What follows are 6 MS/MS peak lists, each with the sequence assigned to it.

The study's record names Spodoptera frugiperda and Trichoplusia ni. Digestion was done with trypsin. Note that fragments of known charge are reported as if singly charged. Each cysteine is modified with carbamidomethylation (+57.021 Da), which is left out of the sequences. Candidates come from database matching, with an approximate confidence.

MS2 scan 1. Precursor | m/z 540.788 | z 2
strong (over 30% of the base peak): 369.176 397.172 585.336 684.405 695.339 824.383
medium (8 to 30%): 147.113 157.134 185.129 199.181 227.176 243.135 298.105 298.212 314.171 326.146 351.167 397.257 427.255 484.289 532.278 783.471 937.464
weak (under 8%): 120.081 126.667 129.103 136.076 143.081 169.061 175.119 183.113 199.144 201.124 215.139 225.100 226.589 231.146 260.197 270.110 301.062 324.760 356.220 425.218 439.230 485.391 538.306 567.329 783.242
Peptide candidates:
  [Gln->pyro-Glu]-QGEVVTSHLK - 99%
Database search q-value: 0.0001
Ion assignments: y5 = 585.336; y6 = 684.405; a4 = 369.176; b4 = 397.172; b3 = 298.105; y4 = 484.289; y7 = 783.471; int. TSH = 326.146; precursor-NH3^2 = 532.278; y1 = 147.113; y3 = 397.257; int. TSHL = 439.230; y1-H2O = 129.103; a3 = 270.110; int. VT = 201.124; int. VT-H2O = 183.113; int. SH = 225.100; int. VV = 199.144; y2 = 260.197; y5-H2O = 567.329; b2 = 169.061; int. VTSH = 425.218

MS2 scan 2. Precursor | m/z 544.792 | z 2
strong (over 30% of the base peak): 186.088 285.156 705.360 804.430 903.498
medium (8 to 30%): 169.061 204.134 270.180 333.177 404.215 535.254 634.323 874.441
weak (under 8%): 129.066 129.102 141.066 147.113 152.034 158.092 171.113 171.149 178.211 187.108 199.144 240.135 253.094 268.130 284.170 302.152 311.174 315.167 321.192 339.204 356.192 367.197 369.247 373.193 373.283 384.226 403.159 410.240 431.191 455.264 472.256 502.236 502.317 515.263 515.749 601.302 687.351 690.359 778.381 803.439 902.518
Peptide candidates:
  GQVVAVMAEGK - 99%
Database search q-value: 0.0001
Ion assignments: b2 = 186.088; y8 = 804.430; y7 = 705.360; y9 = 903.498; b3 = 285.156; b2-NH3 = 169.061; y6 = 634.323; y5 = 535.254; y4 = 404.215; y2 = 204.134; y3 = 333.177; int. VVA = 270.180; y2-NH3 = 187.108; int. AVM = 302.152; y3-H2O = 315.167; int. VV = 199.144; y5^2 = 268.130; int. VV-CO = 171.149; int. AVMA = 373.193; int. VA = 171.113; b5 = 455.264; a2 = 158.092; y1-H2O = 129.102; int. VVAV = 369.247; y1 = 147.113; b4 = 384.226; b4-NH3 = 367.197; y7-H2O = 687.351

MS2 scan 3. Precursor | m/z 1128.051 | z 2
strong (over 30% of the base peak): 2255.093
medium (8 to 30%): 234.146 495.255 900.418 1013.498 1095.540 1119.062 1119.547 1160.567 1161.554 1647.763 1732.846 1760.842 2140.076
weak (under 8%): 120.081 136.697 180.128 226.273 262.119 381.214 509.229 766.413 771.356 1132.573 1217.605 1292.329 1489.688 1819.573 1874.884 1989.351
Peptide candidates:
  DERQELELFGTGNTGINFSK - 99%
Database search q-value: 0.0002
Ion assignments: precursor = 2255.093; a16 = 1732.846; b9 = 1160.567; y4 = 495.255; b7 = 900.418; b8 = 1013.498; precursor-NH3^2 = 1119.547; y11 = 1095.540; y2 = 234.146; b16 = 1760.842; precursor-H2O^2 = 1119.062; y19 = 2140.076; b15 = 1647.763; b13 = 1489.688; a9 = 1132.573; b17 = 1874.884; y3 = 381.214; int. NF = 262.119; y7 = 766.413; b6 = 771.356; imm F = 120.081

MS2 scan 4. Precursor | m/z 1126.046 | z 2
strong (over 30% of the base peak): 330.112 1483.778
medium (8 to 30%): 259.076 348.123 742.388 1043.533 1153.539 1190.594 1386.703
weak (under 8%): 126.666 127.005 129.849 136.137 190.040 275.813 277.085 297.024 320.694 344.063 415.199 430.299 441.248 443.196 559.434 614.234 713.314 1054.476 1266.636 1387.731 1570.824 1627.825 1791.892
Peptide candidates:
  EM[Oxidation]ALYGSPPVFPEEEEVIAK - 90%
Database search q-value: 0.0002
Ion assignments: y13 = 1483.778; b3-H2O = 330.112; y9 = 1043.533; b3 = 348.123; y13^2 = 742.388; y10 = 1190.594; b2-H2O = 259.076; y12 = 1386.703; int. PPVF = 441.248; y15 = 1627.825; int. PEEEE = 614.234; y14 = 1570.824; b4-H2O = 443.196; b2 = 277.085; y4 = 430.299

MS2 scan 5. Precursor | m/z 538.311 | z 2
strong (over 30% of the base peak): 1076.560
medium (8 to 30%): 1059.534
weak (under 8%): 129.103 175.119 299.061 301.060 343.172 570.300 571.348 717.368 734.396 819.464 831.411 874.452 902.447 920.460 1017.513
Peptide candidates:
  KQTFPVVEK - 90%
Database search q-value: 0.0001
Ion assignments: y7 = 819.464; y5 = 571.348; y1-H2O = 129.103

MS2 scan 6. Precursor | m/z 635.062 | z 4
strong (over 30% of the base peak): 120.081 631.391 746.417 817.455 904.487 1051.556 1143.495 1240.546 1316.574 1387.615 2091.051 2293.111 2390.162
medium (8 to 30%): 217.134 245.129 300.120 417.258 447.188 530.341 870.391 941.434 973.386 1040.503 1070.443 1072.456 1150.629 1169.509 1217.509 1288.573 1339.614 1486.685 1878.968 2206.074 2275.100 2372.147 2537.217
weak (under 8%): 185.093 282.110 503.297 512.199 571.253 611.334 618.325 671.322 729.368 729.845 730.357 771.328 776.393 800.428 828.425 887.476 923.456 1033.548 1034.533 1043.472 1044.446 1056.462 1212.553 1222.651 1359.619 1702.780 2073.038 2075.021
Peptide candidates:
  FPSDPDDRSEAVAVFSADTLNRK - 99%
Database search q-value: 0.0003
Ion assignments: y22 = 2390.162; y8 = 904.487; y9 = 1051.556; b13 = 1387.615; y19 = 2091.051; imm F = 120.081; y21 = 2293.111; y6 = 746.417; y7 = 817.455; y5 = 631.391; b12 = 1316.574; y17 = 1878.968; b14 = 1486.685; b11 = 1217.509; y10 = 1150.629; precursor = 2537.217; a2 = 217.134; y4 = 530.341; y20 = 2206.074; int. PSD = 300.120; y3 = 417.258; b4 = 447.188; y22-H2O = 2372.147; b2 = 245.129; y21-H2O = 2275.100; y9-H2O = 1033.548; a13 = 1359.619; int. PSDPD = 512.199; int. PDDRS = 571.253; y9-NH3 = 1034.533; y7-NH3 = 800.428; y11^2 = 611.334; int. PS = 185.093; b16-H2O = 1702.780; y19-H2O = 2073.038; int. PSD-H2O = 282.110